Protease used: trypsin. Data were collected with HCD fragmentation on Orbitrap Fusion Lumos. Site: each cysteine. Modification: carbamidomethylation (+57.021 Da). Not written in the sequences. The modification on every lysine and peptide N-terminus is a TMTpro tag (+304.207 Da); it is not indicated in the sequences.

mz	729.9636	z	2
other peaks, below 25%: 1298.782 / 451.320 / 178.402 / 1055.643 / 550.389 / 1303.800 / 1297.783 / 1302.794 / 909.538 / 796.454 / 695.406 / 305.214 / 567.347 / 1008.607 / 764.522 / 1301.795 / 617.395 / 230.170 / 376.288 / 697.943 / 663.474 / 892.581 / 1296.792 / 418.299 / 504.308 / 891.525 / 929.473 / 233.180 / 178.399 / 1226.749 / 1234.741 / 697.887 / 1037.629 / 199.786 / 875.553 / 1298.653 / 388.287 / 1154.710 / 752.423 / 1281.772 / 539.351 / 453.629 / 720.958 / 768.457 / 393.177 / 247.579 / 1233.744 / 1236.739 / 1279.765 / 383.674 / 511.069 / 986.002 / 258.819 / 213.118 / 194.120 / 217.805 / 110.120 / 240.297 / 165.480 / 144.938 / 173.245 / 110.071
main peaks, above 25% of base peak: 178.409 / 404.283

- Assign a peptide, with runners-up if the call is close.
  VYQTIVK - 99%

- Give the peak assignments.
  305.214 whole tag | 376.288 a1 | 393.177 int YQT | 404.283 b1 | 451.320 y1 | 539.351 a2 | 550.389 y2 | 567.347 b2 | 663.474 y3 | 695.406 b3 | 720.958 parent-H2O++ | 764.522 y4 | 768.457 a4 | 796.454 b4 | 875.553 y5-NH3 | 891.525 b5-H2O | 892.581 y5 | 909.538 b5 | 1008.607 b6 | 1037.629 y6-H2O | 1055.643 y6

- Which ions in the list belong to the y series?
  y1, y2, y3, y4, y5 and y6.

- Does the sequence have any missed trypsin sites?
  No site was missed.

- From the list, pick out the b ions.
  b1, b2, b3, b4, b5 and b6.